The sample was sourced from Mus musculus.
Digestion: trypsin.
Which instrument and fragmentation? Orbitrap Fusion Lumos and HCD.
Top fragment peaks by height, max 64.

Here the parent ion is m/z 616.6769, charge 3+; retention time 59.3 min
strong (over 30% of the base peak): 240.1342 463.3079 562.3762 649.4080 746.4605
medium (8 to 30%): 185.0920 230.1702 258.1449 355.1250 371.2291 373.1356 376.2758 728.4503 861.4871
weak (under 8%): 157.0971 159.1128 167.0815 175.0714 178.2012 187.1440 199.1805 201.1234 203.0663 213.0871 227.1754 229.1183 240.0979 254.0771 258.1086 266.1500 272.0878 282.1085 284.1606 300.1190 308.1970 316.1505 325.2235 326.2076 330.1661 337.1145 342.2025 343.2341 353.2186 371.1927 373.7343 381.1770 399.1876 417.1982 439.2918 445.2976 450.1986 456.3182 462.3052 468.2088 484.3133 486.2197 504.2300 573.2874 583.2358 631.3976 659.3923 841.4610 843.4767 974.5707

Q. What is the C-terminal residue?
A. Lysine (K).

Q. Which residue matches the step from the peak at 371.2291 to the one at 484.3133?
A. The spacing comes out at 113.0842. That corresponds to leucine or isoleucine (L/I), residue mass 113.0841.

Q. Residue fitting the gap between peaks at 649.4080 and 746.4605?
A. The difference is 97.0525, which corresponds to proline (P), residue mass 97.0528.

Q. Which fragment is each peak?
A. 376.2758 = y1, 463.3079 = y2, 562.3762 = y3, 649.4080 = y4, 746.4605 = y5, 373.7343 = y5^2+, 861.4871 = y6, 974.5707 = y7, 258.1449 = b3, 371.2291 = b4, 484.3133 = b5, 445.2976 = y2-H2O, 631.3976 = y4-H2O, 728.4503 = y5-H2O, 843.4767 = y6-H2O, 240.1342 = b3-H2O, 353.2186 = b4-H2O, 343.2341 = a4, 456.3182 = a5, 157.0971 = internal PS-CO, 167.0815 = internal PS-H2O, 175.0714 = internal SS, 185.0920 = internal PS, 199.1805 = internal LL-CO, 201.1234 = internal SL, 203.0663 = internal DS, 213.0871 = internal DP, 227.1754 = internal LL, 229.1183 = internal ID, 266.1500 = internal PSV-H2O, 282.1085 = internal DPS-H2O, 284.1606 = internal PSV, 300.1190 = internal DPS, 316.1505 = internal IDS, 330.1661 = internal TID, 342.2025 = internal LID, 371.1927 = internal PSVS, 399.1876 = internal DPSV, 417.1982 = internal STID, 230.1702 = intact tag

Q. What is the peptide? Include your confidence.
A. GSLLIDSSTIDPSVSK(+229.16) [confident, 99%]